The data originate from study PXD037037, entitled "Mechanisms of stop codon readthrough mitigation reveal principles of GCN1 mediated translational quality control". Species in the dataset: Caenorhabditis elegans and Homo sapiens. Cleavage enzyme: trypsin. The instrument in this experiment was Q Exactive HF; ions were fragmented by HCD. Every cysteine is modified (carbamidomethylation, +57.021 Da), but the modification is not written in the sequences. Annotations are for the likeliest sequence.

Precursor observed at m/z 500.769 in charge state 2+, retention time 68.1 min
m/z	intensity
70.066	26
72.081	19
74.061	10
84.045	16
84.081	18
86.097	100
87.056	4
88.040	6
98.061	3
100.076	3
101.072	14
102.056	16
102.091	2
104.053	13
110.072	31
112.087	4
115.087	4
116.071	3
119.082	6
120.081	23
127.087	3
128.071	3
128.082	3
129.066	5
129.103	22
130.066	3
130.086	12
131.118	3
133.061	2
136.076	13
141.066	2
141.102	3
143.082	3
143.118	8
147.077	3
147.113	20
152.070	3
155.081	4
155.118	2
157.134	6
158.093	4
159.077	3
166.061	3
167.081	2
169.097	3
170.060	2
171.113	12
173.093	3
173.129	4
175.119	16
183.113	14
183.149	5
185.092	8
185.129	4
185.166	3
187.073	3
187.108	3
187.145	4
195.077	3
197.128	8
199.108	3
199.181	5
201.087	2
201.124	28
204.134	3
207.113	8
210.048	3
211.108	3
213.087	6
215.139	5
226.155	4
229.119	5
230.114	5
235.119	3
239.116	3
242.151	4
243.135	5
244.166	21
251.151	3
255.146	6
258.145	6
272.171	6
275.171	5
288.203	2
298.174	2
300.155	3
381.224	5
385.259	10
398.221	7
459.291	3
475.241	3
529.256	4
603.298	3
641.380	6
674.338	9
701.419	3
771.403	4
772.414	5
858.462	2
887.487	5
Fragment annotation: y1 147.113; y2 244.166; y3 381.224; y5 641.380; y6 772.414; b2 229.119; y1-18 129.103; y1-17 130.086; y2-18 226.155; b2-18 211.108; a1 102.056; a2 201.124; internal-HP 235.119; internal-LH 251.151; internal-FLH 398.221; internal-MFLH 529.256; Imm-P 70.066; Imm-V 72.081; Imm-E-18 84.045; Imm-K-17 84.081; Imm-L/I 86.097; Imm-M 104.053; Imm-H 110.072; Imm-F 120.081
Ranked matches:
#1 EVMFLHPK (confidence 95%)
PTMs: none
Cleavages seen: 5 of 7
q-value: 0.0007
Organism: Caenorhabditis elegans